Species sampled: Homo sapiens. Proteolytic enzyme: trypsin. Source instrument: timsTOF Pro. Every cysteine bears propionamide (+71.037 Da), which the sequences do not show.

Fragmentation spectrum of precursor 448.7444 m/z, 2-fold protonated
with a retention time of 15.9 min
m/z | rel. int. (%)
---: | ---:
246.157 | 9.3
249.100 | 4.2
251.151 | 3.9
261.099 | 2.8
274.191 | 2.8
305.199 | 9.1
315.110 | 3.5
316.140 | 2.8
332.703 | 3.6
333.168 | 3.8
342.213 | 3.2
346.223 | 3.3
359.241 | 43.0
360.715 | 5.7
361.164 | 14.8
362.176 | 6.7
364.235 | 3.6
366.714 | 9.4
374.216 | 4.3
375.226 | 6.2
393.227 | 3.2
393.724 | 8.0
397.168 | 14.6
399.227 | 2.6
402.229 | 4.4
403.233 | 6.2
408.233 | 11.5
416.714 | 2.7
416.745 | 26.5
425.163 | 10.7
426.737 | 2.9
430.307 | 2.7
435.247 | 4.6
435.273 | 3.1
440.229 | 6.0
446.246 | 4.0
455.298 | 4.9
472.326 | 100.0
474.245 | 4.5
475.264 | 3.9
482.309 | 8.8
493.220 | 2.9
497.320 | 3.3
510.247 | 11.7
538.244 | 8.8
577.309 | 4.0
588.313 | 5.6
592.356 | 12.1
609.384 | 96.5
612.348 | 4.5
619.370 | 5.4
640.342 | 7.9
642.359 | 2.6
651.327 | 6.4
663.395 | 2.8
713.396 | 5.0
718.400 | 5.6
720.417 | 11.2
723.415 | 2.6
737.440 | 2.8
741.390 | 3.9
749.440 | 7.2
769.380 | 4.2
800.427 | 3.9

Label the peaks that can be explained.
246.157 -> y2 | 251.151 -> HL internal | 305.199 -> y5^2 | 342.213 -> y3-NH3 | 359.241 -> y3 | 360.715 -> y6-NH3^2 | 364.235 -> HLI internal | 397.168 -> a3 | 425.163 -> b3 | 435.273 -> HLIA internal | 440.229 -> precursor-NH3^2 | 455.298 -> y4-NH3 | 472.326 -> y4 | 510.247 -> a4 | 538.244 -> b4 | 592.356 -> y5-NH3 | 609.384 -> y5 | 651.327 -> b5 | 720.417 -> y6-NH3 | 737.440 -> y6

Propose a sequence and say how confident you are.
{"[+27.9949]-MQHLIAR": "85%", "other": "15%"}